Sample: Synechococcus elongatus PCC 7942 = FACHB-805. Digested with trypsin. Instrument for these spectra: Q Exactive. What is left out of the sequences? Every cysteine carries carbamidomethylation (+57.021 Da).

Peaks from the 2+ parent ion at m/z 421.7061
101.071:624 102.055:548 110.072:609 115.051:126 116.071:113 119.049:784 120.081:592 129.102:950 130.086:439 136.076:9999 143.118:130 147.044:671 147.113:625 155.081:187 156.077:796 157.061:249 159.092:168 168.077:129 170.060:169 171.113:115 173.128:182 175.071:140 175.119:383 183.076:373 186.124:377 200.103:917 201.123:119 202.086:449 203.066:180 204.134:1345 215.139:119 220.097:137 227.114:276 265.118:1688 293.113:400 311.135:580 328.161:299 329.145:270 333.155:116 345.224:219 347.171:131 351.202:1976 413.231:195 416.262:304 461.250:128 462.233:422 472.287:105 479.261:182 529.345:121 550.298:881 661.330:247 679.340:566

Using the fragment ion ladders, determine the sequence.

The precursor is at m/z 421.7061, its charge is 2+, and its neutral mass is 841.398 Da.

Reading from the C-terminal end, the y series starts at water plus a proton (19.018):
y1 147.113: +128.095 = K
y2 204.134: +57.021 = G
y3 351.202: +147.068 = F
y4 479.261: +128.059 = Q
y5 550.298: +71.037 = A
y6 679.340: +129.042 = E
From the last y ion to the whole peptide (MH+): 163.06 = Y

The matched peptide is YEAQFGK, calculated mass 841.397 Da.

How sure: secure, 99%
Assigned peaks: y1 = 147.11, y2 = 204.13, y3 = 351.20, y4 = 479.26, y5 = 550.30, y6 = 679.34, b2 = 293.11, y1-H2O = 129.10, y1-NH3 = 130.09, y2-H2O = 186.12, y4-H2O = 461.25, y4-NH3 = 462.23, y6-H2O = 661.33, a2 = 265.12, AQ internal = 200.10, EAQ-H2O internal = 311.14, EAQ internal = 329.15, QFG internal = 333.16, AQF internal = 347.17, immonium Q = 101.07, immonium E = 102.06, immonium F = 120.08, immonium Y = 136.08